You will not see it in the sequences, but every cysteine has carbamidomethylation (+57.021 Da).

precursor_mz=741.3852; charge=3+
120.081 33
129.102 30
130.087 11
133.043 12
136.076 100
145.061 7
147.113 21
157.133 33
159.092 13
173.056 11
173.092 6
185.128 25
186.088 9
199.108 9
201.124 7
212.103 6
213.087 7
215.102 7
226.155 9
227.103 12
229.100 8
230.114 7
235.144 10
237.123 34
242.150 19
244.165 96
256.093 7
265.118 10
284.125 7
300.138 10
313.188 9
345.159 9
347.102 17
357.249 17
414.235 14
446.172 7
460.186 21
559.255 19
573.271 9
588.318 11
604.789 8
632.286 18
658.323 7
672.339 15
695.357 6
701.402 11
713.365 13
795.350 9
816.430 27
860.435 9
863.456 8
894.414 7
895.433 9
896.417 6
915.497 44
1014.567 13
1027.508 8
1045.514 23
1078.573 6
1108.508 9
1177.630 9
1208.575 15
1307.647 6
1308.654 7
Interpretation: ALGATPMAFGQYVVDCALIPK
ID confidence: 99%
Modifications: only the fixed ones | Error: +2.8 ppm | Share of listed intensity explained: 75% | Backbone bonds with an ion: 14 of 20 | Order not shown by the fragments: A1-L2, P6-A8, G10-Q11, C16-L18
Labelled peaks: 147.113 -> y1 +K, 244.165 -> y2 +P, 357.249 -> y3 +I, 701.402 -> y6 +CAL, 816.430 -> y7 +D, 915.497 -> y8 +V, 1014.567 -> y9 +V, 1177.630 -> y10 +Y, 185.128 -> b2 +AL, 242.150 -> b3 +G, 313.188 -> b4 +A, 414.235 -> b5 +T, 713.365 -> b8 +PMA, 860.435 -> b9 +F, 1045.514 -> b11 +GQ, 1208.575 -> b12 +Y, 1307.647 -> b13 +V, 129.102 -> y1-H2O, 130.087 -> y1-NH3, 226.155 -> y2-H2O, 695.357 -> b8-H2O, 1027.508 -> b11-H2O, 157.133 -> a2, 173.092 -> internal-AT, 186.088 -> internal-GQ, 199.108 -> internal-TP, 212.103 -> internal-GAT-H2O, 215.102 -> internal-VD, 229.100 -> internal-PM, 230.114 -> internal-GAT, 300.138 -> internal-PMA, 345.159 -> internal-CAL, 347.102 -> internal-DCA, 446.172 -> internal-VDCA, 460.186 -> internal-DCAL, 632.286 -> internal-PMAFGQ, 120.081 -> immonium F, 133.043 -> immonium C(cam), 136.076 -> immonium Y, 1308.654 -> b13 iso1

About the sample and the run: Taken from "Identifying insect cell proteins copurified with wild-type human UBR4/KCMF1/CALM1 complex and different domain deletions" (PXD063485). Sample from Trichoplusia ni. Conditions of this sample: strain: High Five cells; material: purified recombinant human UBR4/KCMF1/CALM1 complex with copurified insect proteins; extract: HisTrap affinity and size-exclusion purification. The digestion used trypsin. Mass spectrometer: Orbitrap Exploris 480. Fragmentation method: HCD.